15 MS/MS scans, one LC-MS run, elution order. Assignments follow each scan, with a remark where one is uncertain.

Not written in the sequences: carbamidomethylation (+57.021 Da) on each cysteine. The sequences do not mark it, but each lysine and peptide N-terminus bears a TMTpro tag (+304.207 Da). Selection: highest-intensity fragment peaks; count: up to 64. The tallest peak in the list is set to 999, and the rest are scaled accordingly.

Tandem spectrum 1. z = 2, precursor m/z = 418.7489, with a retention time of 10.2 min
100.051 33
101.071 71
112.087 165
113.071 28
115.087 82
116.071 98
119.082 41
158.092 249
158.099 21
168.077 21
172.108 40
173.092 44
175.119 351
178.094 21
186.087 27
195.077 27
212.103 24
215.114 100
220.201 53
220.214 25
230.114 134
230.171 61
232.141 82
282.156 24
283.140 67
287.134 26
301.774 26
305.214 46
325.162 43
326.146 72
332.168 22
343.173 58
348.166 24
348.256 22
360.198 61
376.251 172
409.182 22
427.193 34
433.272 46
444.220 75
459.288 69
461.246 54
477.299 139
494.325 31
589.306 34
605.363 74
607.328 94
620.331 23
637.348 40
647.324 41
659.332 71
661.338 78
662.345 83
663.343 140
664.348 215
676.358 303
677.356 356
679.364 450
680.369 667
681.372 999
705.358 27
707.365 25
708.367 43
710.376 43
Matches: no reliable match

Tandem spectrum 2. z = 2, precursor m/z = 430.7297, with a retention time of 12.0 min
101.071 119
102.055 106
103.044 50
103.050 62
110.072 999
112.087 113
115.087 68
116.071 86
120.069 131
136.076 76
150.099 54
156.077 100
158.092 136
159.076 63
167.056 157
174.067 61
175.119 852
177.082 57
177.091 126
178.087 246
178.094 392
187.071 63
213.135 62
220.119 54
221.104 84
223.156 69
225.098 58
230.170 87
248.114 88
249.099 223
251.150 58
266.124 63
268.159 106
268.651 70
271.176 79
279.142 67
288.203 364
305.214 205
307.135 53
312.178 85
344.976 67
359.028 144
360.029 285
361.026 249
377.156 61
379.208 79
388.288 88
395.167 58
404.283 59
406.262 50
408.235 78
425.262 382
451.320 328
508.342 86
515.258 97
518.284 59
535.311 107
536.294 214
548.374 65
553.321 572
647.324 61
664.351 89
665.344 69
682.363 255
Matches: unidentified

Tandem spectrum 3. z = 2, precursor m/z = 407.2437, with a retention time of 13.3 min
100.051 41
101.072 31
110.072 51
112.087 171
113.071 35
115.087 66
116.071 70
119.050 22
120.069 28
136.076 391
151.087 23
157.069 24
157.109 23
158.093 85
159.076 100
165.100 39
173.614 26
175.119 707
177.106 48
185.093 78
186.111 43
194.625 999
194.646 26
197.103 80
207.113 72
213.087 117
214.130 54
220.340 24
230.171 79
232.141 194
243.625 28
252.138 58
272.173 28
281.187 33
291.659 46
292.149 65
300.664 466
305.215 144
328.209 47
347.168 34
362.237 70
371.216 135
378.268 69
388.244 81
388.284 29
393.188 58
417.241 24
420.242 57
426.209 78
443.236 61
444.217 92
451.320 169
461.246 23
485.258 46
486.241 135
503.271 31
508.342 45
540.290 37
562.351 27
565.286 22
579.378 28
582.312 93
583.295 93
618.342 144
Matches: none found

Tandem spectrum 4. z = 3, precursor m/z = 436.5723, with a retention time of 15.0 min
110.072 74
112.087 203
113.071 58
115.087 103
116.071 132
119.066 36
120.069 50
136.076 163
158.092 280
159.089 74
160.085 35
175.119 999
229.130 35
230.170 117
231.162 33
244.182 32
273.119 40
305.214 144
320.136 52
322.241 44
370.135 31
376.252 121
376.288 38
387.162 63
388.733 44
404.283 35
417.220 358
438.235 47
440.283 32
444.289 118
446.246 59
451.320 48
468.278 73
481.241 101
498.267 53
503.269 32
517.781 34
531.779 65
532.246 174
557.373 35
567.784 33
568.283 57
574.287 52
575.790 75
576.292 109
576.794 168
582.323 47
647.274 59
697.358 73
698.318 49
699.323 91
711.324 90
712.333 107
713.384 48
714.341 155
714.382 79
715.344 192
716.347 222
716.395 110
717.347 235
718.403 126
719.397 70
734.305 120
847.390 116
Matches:
1) FLNPDNQR - very low
Peak assignments: 112.087: imm R-NH3; 158.092: y1-NH3; 175.119: y1; 305.214: tag ion; 417.220: y3; 532.246: y4

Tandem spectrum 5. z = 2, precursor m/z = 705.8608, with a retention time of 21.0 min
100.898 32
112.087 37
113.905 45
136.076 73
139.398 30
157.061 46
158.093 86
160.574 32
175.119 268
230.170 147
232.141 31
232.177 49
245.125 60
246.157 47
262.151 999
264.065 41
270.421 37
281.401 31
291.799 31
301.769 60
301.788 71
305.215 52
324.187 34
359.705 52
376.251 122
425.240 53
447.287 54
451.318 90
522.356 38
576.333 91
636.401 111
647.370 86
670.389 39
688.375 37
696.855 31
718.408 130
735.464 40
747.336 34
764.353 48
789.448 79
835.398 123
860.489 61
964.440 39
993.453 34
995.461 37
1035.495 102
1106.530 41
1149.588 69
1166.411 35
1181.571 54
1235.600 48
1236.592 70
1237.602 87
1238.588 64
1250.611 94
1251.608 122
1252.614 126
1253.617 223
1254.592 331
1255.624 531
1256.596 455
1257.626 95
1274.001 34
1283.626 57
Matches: unidentified

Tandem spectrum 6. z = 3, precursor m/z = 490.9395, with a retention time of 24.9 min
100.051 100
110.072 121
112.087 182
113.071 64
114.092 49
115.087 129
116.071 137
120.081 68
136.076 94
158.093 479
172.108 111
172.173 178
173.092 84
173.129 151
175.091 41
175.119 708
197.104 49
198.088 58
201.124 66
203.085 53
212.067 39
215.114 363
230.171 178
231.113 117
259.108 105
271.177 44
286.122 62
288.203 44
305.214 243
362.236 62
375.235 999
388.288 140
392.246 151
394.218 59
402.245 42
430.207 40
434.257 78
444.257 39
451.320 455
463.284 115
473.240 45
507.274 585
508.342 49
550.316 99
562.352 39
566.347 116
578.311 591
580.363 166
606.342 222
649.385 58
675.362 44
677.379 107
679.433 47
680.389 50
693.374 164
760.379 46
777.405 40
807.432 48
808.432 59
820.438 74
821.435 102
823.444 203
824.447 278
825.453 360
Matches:
1) SDAVNNDK - high
Modified residues: only the fixed ones
Error: -0.3 ppm
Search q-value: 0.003
Peak assignments: 305.214: tag ion; 392.246: b1; 451.320: y1; 507.274: b2; 550.316: a3; 566.347: y2; 578.311: b3; 649.385: a4; 677.379: b4; 680.389: y3; 777.405: y4-NH3

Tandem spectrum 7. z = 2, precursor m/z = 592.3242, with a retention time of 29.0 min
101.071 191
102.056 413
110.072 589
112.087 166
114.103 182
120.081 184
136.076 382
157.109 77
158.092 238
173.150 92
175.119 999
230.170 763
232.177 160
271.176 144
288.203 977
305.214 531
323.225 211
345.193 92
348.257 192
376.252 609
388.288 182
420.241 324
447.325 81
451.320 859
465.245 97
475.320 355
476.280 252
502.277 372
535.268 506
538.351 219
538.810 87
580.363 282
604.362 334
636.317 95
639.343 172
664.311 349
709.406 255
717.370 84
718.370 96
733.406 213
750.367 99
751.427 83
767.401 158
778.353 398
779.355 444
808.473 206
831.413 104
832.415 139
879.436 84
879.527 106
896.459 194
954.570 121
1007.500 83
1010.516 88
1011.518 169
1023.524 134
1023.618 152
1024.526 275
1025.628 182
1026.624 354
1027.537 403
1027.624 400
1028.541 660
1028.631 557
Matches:
1) GNYQEIR - moderate
Peak assignments: 101.071: imm Q; 102.056: imm E; 112.087: imm R-NH3; 136.076: imm Y; 157.109: y1-H2O; 158.092: y1-NH3; 175.119: y1; 271.176: y2-NH3; 288.203: y2; 305.214: tag ion; 476.280: b2; 639.343: b3; 767.401: b4

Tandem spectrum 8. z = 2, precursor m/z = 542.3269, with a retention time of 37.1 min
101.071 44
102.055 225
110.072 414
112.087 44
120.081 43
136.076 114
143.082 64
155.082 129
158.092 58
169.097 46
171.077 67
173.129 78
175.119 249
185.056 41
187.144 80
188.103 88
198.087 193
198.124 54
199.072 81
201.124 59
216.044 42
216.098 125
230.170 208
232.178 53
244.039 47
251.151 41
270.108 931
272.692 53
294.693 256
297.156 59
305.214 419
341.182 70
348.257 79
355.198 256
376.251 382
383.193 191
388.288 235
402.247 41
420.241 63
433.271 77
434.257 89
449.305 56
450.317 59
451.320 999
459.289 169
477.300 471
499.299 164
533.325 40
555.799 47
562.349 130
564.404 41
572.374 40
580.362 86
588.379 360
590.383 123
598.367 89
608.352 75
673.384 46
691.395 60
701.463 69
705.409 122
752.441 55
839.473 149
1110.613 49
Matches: unassigned

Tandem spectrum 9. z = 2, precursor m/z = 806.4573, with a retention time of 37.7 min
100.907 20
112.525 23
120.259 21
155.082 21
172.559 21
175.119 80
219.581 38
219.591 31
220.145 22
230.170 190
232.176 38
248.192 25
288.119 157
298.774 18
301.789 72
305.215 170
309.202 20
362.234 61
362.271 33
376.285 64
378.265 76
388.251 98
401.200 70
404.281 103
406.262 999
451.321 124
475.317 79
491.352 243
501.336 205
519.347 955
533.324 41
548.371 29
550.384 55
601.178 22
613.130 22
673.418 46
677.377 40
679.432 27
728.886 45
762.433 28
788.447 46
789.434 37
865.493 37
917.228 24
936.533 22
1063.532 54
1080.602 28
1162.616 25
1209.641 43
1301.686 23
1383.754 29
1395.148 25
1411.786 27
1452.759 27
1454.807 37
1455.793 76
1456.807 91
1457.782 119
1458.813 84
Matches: unknown

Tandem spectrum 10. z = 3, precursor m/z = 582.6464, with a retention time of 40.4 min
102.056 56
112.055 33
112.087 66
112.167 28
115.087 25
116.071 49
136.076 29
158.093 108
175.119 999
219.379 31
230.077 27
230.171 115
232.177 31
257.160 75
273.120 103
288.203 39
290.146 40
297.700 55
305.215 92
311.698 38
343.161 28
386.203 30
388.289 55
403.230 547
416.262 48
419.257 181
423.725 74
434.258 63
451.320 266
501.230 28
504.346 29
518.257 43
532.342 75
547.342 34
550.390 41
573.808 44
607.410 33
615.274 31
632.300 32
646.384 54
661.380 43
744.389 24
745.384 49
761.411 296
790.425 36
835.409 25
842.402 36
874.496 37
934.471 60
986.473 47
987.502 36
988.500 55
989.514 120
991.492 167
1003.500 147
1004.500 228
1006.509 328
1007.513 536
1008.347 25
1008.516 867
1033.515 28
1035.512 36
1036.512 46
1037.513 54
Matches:
1) ELNEM(ox)SDGVK - high
Modified residues: oxidation on M5
Error: +0.6 ppm
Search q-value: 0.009
Peak assignments: 102.056: imm E; 305.215: tag ion; 434.258: b1; 451.320: y1; 547.342: b2; 550.390: y2; 607.410: y3; 661.380: b3; 790.425: b4

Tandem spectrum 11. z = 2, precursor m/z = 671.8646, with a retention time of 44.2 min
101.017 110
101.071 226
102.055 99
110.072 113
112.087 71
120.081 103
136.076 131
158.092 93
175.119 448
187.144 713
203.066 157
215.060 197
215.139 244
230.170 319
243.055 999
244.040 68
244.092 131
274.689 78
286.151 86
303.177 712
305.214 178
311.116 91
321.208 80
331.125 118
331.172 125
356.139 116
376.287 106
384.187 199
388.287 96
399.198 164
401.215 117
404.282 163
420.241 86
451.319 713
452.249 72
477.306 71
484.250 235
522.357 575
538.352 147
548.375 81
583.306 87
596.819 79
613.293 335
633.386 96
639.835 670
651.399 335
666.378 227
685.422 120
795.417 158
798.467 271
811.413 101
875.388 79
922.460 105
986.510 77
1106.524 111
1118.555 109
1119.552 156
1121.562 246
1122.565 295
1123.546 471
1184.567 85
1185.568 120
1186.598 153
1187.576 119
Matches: no reliable match

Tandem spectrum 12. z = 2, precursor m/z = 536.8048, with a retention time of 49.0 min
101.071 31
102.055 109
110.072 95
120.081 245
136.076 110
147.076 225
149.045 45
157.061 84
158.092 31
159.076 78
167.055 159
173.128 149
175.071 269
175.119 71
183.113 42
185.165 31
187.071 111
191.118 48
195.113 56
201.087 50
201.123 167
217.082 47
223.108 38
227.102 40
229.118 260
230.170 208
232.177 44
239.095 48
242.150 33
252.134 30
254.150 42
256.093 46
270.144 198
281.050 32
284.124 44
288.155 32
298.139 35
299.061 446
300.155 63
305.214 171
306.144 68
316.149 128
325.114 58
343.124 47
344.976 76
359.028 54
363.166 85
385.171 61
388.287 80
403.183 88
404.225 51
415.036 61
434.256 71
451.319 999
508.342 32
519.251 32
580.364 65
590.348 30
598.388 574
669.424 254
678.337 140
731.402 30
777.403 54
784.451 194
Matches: none found

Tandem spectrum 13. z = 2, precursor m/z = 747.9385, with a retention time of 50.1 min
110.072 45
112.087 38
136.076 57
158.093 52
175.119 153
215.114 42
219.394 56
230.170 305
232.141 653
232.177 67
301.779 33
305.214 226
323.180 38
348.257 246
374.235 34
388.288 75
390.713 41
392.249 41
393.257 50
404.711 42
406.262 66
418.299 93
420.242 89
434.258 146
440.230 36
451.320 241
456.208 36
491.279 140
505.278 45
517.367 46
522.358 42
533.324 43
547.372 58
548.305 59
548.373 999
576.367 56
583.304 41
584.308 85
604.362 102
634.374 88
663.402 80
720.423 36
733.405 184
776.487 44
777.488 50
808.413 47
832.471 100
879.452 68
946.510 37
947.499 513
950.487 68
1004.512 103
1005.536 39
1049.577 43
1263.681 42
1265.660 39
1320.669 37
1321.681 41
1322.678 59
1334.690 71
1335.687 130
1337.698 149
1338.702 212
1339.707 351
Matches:
1) GEEVIDPK - moderate
Peak assignments: 305.214: tag ion; 451.320: y1; 491.279: b2; 548.373: y2; 663.402: y3; 776.487: y4; 832.471: b5; 947.499: b6
Probable second peptide in the scan: GEGPYAAVVDGR (2+, m/z 747.90): 175.119: y1; 232.141: y2; 548.305: b3; 808.413: b5; 879.452: b6; 950.487: b7; 1004.512: y10; 1320.669: b11

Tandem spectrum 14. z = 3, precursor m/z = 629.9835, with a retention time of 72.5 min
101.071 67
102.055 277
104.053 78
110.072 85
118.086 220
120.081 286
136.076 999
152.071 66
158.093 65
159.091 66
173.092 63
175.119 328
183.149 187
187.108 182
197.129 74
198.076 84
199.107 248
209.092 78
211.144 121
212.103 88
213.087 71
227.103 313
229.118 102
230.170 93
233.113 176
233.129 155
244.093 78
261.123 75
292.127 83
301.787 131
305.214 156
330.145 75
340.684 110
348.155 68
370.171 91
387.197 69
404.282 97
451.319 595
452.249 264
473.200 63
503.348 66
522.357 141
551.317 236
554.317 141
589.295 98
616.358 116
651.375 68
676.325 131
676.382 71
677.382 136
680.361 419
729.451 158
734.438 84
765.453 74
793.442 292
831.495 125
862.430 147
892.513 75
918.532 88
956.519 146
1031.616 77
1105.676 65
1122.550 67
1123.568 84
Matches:
1) M(ox)VELYQTENNIDV - high
Modified residues: oxidation on M1
Error: +1.6 ppm
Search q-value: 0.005
Peak assignments: 101.071: imm Q; 102.055: imm E; 104.053: imm M; 118.086: y1; 136.076: imm Y; 233.113: y2; 305.214: tag ion; 452.249: b1; 473.200: int(QTEN); 551.317: b2; 616.358: b3-CH4SO; 680.361: b3; 729.451: b4-CH4SO; 765.453: a4; 793.442: b4; 892.513: b5-CH4SO

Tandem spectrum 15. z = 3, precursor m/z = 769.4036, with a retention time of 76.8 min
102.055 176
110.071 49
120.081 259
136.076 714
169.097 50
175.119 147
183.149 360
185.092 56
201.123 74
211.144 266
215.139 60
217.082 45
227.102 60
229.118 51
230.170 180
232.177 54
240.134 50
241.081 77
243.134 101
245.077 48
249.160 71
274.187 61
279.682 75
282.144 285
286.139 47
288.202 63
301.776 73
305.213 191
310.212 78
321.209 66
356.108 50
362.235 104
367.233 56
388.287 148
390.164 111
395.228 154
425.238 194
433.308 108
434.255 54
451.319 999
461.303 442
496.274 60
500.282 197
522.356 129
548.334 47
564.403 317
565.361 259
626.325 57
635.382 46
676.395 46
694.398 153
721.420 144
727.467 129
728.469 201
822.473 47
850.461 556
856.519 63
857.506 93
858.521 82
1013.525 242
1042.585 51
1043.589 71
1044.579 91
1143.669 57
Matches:
1) GVPYEYLEEDLENK - very high
Modified residues: only the fixed ones
Error: -3.7 ppm
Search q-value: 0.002
Peak assignments: 102.055: imm E; 136.076: imm Y; 201.123: int(DL-CO); 215.139: int(LE-CO); 217.082: int(ED-CO); 229.118: int(DL); 243.134: int(LE); 245.077: int(ED); 305.213: tag ion; 362.235: b1; 390.164: int(PYE); 433.308: a2; 451.319: y1; 461.303: b2; 548.334: y2-NH3; 565.361: y2; 676.395: y3-H2O; 694.398: y3; 721.420: b4; 850.461: b5; 1013.525: b6

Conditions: Derived from Arabidopsis thaliana. Nine-day-old seedlings were lysed in SDT buffer, digested with trypsin by FASP, and 100 µg peptides per sample were TMT-labelled. The pooled peptides were fractionated and analysed by LC-MS/MS on a Q Exactive HF. The sample: material: seedlings; medium: MS solid medium. The sample was digested using trypsin. Mass spectrometer: Q Exactive HF. Fragmentation method: HCD.